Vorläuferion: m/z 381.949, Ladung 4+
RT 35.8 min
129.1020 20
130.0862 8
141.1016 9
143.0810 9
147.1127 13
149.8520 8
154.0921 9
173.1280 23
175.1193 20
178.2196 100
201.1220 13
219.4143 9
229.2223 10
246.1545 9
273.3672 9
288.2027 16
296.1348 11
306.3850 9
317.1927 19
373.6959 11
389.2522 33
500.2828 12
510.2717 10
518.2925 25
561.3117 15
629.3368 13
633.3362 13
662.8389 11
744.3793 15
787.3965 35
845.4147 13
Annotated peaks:
  175.12 y1 +R
  288.20 y2 +L
  389.25 y3 +T
  518.29 y4 +E
  787.40 y7 +GPD
  662.84 y11++
  201.12 b2 +VT
  500.28 y4-H2O
  173.13 a2
  296.13 SAH internal
Best match: VTSAHK(gg)GPDETLR
Est. probability: 0.99
Modified residues: a diglycine remnant of ubiquitin on K6; Share of listed intensity explained: 38%; Cleavages seen: 6 of 12; Protein: Bifunctional phosphoribosylaminoimidazole carboxylase/phosphoribosylaminoimidazole succinocarboxamide synthetase (PAICS, P22234); Organism: Homo sapiens; Measured neutral mass: 1523.767 Da; Order not shown by the fragments: V1-T2, S3-K6, G7-D9

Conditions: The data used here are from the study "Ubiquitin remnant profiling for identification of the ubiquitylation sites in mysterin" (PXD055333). organism=Homo sapiens. Experimental condition: strain: HEK293T; material: cells; genotype: mysterin wild type overexpression; extract: K-ε-GG ubiquitin remnant peptide enrichment. Proteins were proteolysed with trypsin. Data were collected with HCD fragmentation on Orbitrap Fusion Lumos.